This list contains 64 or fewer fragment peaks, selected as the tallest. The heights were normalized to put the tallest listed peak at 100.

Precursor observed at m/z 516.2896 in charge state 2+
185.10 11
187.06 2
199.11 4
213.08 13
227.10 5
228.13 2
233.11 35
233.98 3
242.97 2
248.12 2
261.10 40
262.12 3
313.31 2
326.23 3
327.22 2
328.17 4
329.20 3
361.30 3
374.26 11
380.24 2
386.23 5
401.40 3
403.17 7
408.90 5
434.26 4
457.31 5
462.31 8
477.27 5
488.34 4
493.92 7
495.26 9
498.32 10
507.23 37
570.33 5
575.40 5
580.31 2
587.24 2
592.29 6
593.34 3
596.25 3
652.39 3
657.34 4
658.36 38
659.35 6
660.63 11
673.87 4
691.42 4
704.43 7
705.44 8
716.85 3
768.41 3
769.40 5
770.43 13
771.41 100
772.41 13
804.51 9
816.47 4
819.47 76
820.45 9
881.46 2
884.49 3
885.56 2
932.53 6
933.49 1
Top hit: FLLYDQTK[Label:2H(4)]
Probability: 0.99
Also possible: -
Bond coverage: 6 of 7
From protein: Polymerase delta-interacting protein 2 (POLDIP2, Q9Y2S7)
Position in protein: 200-207
Protein's organism: Homo sapiens
Neutral mass: 1030.565 Da
Residues the ladder does not order: Q6-T7
Peak labels: y3 +QTK[Label:2H(4)] = 380.24; y4 +D = 495.26; y4++ = 248.12; y5 +Y = 658.36; y6 +L = 771.41; y6++ = 386.23; y7 +L = 884.49; b2 +FL = 261.10; b3 +L = 374.26; b5 +YD = 652.39; b7 +QT = 881.46; y4-H2O = 477.27; a2 = 233.11; precursor-H2O++ = 507.23; y5 13C = 659.35; y6 13C = 772.41; y7 13C = 885.56

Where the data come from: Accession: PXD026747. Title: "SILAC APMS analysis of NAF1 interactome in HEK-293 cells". The sample was obtained from Homo sapiens. Conditions of this sample: strain: Flp-In T-REx 293; material: cells; time: 3 h induction. Digestion of the proteins employed trypsin. Spectra from LTQ Orbitrap Elite. Fragment masses are of low resolution, good to about 0.5 m/z.